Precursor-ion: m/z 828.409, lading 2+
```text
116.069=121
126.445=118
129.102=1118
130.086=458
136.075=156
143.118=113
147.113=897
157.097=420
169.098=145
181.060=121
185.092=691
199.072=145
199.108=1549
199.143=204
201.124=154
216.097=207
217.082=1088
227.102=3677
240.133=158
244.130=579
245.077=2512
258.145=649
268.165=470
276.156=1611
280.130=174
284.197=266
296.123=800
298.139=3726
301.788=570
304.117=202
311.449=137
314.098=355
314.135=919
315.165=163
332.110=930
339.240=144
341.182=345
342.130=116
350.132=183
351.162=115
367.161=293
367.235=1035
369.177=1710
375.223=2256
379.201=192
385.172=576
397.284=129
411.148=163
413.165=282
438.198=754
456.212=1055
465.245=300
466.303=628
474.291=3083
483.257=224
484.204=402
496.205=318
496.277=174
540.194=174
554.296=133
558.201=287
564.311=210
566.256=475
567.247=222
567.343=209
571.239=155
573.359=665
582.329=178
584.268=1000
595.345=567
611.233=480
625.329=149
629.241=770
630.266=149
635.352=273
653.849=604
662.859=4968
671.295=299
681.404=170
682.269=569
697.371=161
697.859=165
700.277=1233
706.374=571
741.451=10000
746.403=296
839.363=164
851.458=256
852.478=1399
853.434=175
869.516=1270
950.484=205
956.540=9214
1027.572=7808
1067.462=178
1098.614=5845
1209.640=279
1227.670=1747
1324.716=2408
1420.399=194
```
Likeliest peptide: DESPEAASQPAVVVEK
How sure: 99%
Mods: none
Chemical formula: C70H114N18O28
Theoretical neutral mass: 1654.8050 Da
Share of listed intensity explained: 89%
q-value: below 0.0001
From protein: Uncharacterized protein (SMACR_06292, A0A8S8ZWH9)
Termini: one end was not made by the enzyme
Ion assignments:
- 129.102: y1-H2O
- 130.086: y1-NH3
- 147.113: y1
- 157.097: internal-SP-CO
- 169.098: internal-PA
- 185.092: internal-SP
- 199.108: internal-PE-CO
- 199.143: internal-VV
- 216.097: internal-SQ
- 217.082: a2
- 227.102: internal-PE
- 245.077: b2
- 258.145: y2-H2O
- 268.165: internal-PAV
- 276.156: y2
- 280.130: internal-PEA-H2O
- 296.123: internal-ESP-H2O
- 298.139: internal-PEA
- 304.117: a3
- 314.098: b3-H2O
- 314.135: internal-ESP
- 332.110: b3
- 367.235: internal-PAVV
- 369.177: internal-PEAA
- 375.223: y3
- 385.172: internal-SPEA
- 411.148: b4-H2O
- 456.212: internal-PEAAS
- 466.303: internal-PAVVV
- 474.291: y4
- 540.194: b5-H2O
- 558.201: b5
- 573.359: y5
- 584.268: internal-PEAASQ
- 595.345: internal-PAVVVE
- 611.233: b6-H2O
- 629.241: b6
- 653.849: y13-H2O^2
- 662.859: y13^2
- 682.269: b7-H2O
- 697.371: y14-H2O^2
- 697.859: y14-NH3^2
- 700.277: b7
- 706.374: y14^2
- 741.451: y7
- 852.478: y8-NH3
- 869.516: y8
- 956.540: y9
- 1027.572: y10
- 1098.614: y11
- 1209.640: y12-H2O
- 1227.670: y12
- 1324.716: y13

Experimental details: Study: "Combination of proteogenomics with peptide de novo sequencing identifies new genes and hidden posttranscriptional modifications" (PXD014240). The sample is from Sordaria macrospora. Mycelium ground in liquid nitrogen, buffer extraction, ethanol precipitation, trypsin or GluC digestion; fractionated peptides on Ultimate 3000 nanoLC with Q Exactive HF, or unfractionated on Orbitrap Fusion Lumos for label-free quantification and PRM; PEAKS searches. Sample details: strain: R19027 (wild type); genotype: wild type; genome: PRJNA391581; material: mycelium; time: 7 days; medium: BMM liquid medium; method: trypsin digestion, pH 8. Cleavage enzyme: trypsin.